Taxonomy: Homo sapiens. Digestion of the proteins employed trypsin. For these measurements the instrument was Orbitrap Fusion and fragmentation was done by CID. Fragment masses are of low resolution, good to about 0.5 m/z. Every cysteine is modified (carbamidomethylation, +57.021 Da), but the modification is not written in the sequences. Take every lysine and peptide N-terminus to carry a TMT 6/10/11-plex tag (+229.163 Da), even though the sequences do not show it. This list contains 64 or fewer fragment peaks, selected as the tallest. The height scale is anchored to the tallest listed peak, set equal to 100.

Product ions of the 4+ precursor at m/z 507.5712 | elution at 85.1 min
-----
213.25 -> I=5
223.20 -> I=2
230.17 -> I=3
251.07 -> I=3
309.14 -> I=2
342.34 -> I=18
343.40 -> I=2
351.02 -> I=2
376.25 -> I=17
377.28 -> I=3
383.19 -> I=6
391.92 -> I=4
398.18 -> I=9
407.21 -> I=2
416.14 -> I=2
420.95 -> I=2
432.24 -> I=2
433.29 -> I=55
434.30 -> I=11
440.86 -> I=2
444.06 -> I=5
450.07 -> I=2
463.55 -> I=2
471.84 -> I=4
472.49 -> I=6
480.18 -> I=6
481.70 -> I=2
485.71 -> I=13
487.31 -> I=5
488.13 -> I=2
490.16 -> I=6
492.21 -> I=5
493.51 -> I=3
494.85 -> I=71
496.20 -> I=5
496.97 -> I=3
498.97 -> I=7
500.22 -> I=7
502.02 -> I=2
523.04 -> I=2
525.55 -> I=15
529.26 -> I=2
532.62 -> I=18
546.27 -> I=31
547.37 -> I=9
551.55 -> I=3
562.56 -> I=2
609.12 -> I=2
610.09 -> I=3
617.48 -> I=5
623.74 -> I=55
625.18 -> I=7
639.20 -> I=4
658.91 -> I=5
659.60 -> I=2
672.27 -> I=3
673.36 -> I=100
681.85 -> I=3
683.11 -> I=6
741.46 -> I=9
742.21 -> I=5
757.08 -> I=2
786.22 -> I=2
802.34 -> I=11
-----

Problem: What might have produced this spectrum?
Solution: LADKYPVVHIGK (99%)

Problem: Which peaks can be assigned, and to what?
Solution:
* 342.34 = y4++
* 376.25 = y1
* 377.28 = y1 13C
* 433.29 = y2
* 434.30 = y2 13C
* 494.85 = b9+++
* 525.55 = b5++
* 532.62 = b10+++ or y10-H2O+++
* 546.27 = y3
* 547.37 = y3 13C
* 623.74 = b7++
* 673.36 = b8++
* 741.46 = b9++